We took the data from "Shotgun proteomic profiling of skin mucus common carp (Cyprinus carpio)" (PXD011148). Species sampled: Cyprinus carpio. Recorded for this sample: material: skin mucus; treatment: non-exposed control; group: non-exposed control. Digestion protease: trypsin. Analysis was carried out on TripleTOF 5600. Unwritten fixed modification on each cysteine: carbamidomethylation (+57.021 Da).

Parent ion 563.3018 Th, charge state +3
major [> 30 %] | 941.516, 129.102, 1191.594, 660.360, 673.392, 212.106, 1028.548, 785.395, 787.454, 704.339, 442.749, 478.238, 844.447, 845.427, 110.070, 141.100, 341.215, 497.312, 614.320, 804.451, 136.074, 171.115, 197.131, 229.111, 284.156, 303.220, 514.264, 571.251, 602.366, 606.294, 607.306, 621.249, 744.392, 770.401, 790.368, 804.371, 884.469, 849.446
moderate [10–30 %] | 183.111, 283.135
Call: IGVVQYSGPNAQEVVK, 90%
Modified residues: none; Calculated mass: 1686.8941 Da; Intensity explained: 37%; Bonds covered: 7 of 15; Precursor neutral mass: 1686.884 Da; Order not fixed by the main ion series: I1-G2, V3-Q5, P9-N10, Q12-K16
Annotation: y1-18 = 129.10, imm(Y) = 136.07, b2 = 171.12, y8^2 = 442.75, b5 = 497.31, y5 = 602.37, y6 = 673.39, y7-17 = 770.40, b9-17 = 884.47, y9 = 941.52, y10 = 1028.55, y11 = 1191.59